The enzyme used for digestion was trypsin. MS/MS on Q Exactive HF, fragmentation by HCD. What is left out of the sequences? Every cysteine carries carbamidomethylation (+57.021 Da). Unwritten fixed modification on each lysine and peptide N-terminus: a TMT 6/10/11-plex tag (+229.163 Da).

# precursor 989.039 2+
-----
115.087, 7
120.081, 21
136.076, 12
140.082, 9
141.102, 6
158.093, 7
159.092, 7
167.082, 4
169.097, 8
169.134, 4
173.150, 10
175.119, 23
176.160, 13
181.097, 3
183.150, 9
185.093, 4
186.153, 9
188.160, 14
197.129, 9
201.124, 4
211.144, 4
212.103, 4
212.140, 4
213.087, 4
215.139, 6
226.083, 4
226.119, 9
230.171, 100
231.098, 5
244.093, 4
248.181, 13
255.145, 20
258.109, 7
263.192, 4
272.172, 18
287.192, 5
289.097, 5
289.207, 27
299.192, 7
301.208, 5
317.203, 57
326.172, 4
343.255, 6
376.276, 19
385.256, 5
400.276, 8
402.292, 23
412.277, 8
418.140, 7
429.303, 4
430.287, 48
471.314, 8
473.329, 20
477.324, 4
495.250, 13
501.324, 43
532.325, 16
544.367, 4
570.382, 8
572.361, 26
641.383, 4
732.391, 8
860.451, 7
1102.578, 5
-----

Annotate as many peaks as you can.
{"175.119": "y(1) +R", "272.172": "y(2) +P", "385.256": "y(3) +L", "532.325": "y(4) +F", "317.203": "b(1) +S", "430.287": "b(2) +L", "501.324": "b(3) +A", "572.361": "b(4) +A", "732.391": "b(5) +C", "860.451": "b(6) +Q", "1102.578": "b(8) +EL", "158.093": "y(1)-NH3", "255.145": "y(2)-NH3", "412.277": "b(2)-H2O", "289.207": "a(1)", "402.292": "a(2)", "473.329": "a(3)", "544.367": "a(4)", "183.150": "internal LP-CO", "197.129": "internal LT-H2O", "211.144": "internal LP", "213.087": "internal TE-H2O", "215.139": "internal LT", "231.098": "internal TE", "258.109": "internal QE", "289.097": "internal CQ", "418.140": "internal CQE", "120.081": "imm(F)", "230.171": "cleaved tag"}

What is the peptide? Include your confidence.
* SLAACQELLTEFLPR | near certain